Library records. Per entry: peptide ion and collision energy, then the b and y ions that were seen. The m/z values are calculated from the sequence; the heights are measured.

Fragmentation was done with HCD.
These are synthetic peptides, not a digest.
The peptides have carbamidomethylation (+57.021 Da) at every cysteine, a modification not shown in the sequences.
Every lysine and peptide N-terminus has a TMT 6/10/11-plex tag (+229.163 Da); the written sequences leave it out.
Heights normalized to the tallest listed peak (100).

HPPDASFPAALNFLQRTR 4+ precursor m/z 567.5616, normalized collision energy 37
175.119	5	y1
184.118	1	b1^2
232.645	2	b2^2
276.167	2	y2
338.684	27	b4^2
367.229	63	b1
374.203	14	b5^2
417.719	14	b6^2
429.582	13	y11^3
464.282	3	b2
467.764	3	y7^2
491.253	3	b7^2
524.307	4	y8^2
559.825	16	y9^2
560.326	10	y4
561.335	1	b3
575.298	2	b9^2
595.344	27	y10^2
601.988	2	y16^3
610.817	1	b10^2
634.339	7	y17^3
643.870	100	y11^2
676.362	4	b4
717.404	9	y12^2
747.399	2	b5
760.920	9	y13^2
796.439	10	y14^2
834.431	5	b6
853.952	6	y15^2
854.456	6	b14^2
902.479	8	y16^2
934.522	1	y7
981.499	2	b7

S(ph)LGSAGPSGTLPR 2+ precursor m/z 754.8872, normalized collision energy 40
175.119	53	y1
272.172	100	y2
385.256	25	y3
397.169	42	b1
486.303	12	y4
510.253	3	b2
543.325	21	y5
567.274	14	b3
630.357	10	y6
725.343	6	b5
727.410	31	y7
782.365	21	b6
784.431	49	y8
855.468	33	y9
942.500	23	y10
999.522	64	y11
1112.606	37	y12

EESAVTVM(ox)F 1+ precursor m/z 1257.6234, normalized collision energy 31
313.122	7	y2
359.213	12	b1
488.255	21	b2
575.287	28	b3
646.325	90	b4
745.393	100	b5
846.441	86	b6
945.509	45	b7
1092.544	8	b8

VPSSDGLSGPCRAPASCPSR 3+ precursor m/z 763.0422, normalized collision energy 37
175.119	15	y1
329.239	73	b1
359.204	6	y3
387.682	1	y7^2
501.251	2	y9^2
513.323	2	b3
519.234	3	y4
606.266	3	y5
658.303	4	y12^2
701.819	4	y13^2
715.382	16	b5
721.867	6	b12^2
758.361	3	y14^2
772.404	12	b6
774.356	21	y7
786.872	80	y15^2
841.430	2	b15^2
844.386	2	y16^2
845.393	13	y8
884.946	4	b16^2
885.488	7	b7
887.902	3	y17^2
931.418	5	y18^2
964.961	8	b17^2
972.520	4	b8
979.944	100	y19^2
1057.004	4	b19^2